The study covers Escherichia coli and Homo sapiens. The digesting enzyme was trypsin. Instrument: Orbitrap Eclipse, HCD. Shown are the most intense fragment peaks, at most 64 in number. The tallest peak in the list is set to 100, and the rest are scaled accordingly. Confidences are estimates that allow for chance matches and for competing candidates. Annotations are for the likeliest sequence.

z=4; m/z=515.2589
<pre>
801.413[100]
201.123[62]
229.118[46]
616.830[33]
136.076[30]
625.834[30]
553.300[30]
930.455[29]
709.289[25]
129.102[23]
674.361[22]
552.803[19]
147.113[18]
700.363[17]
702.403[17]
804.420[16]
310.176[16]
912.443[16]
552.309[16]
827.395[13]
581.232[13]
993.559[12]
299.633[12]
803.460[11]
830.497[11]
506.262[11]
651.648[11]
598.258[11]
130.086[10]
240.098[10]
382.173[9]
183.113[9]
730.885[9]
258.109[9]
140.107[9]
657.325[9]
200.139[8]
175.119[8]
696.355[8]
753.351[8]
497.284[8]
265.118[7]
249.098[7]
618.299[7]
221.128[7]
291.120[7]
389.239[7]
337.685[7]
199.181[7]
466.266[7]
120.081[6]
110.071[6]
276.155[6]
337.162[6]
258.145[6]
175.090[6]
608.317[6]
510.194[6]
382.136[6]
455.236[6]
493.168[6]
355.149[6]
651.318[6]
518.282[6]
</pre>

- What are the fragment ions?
  147.11 y1 +K; 276.16 y2 +E; 389.24 y3 +L; 518.28 y4 +E; 702.40 y5 +K(prop); 830.50 y6 +K; 993.56 y7 +Y; 497.28 y7^2; 625.83 y9^2 +EQ; 337.16 b3 +AQH; 581.23 b5 +ED; 291.12 b5^2; 709.29 b6 +Q; 355.15 b6^2; 129.10 y1-H2O; 130.09 y1-NH3; 258.15 y2-H2O; 552.31 y8-H2O^2; 552.80 y8-NH3^2; 616.83 y9-H2O^2; 730.89 y11-NH3^2; 382.14 internal-HED; 510.19 internal-QHED; 110.07 immonium H; 136.08 immonium Y

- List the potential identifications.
    AQHEDQVEQYKK(prop)ELEK	90%

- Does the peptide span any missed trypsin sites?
  The sequence shows 1: after K11.

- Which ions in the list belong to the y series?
  y1, y2, y3, y4, y5, y6, y7 and y9.

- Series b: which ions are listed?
  b3, b5 and b6.